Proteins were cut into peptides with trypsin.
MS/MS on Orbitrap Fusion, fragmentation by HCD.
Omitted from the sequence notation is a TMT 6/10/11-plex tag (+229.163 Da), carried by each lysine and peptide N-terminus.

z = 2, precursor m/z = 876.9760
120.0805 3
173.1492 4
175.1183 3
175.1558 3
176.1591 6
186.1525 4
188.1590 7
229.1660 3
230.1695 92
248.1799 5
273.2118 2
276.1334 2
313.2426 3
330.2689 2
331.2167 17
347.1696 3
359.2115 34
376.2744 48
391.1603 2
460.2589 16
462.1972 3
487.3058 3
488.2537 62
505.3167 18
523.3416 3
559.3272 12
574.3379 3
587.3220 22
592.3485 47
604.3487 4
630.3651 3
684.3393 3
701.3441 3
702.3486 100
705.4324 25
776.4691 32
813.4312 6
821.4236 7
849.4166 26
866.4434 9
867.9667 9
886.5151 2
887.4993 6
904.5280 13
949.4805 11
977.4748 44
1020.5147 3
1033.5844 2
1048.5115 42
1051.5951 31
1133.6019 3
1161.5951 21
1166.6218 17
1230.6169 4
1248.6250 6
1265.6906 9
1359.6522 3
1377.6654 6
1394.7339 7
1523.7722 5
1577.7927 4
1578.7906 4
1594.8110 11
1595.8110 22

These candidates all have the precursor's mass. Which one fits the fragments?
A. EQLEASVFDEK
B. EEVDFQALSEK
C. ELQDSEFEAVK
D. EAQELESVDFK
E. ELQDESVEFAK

Option B, EEVDFQALSEK.

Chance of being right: 99%
Annotation: 702.3486 [b4], 230.1695 [tag ion], 488.2537 [b2], 376.2744 [y1], 592.3485 [y3], 977.4748 [b6], 1048.5115 [b7], 359.2115 [b1], 776.4691 [y5], 1051.5951 [y7], 849.4166 [b5], 705.4324 [y4], 587.3220 [b3], 1161.5951 [b8], 505.3167 [y2], 331.2167 [a1], 1166.6218 [y8], 460.2589 [a2], 904.5280 [y6], 559.3272 [a3], 949.4805 [a6], 867.9667 [prec-18^2+], 1265.6906 [y9], 1394.7339 [y10], 821.4236 [a5], 887.4993 [y6-17], 1248.6250 [b9], 1377.6654 [b10], 1230.6169 [b9-18], 574.3379 [y3-18], 120.0805 [imm F], 347.1696 [internal FQA], 1020.5147 [a7], 462.1972 [internal DFQA], 487.3058 [y2-18], 1359.6522 [b10-18], 684.3393 [b4-18], 1133.6019 [a8], 276.1334 [internal FQ], 886.5151 [y6-18], 1033.5844 [y7-18], 391.1603 [internal DFQ]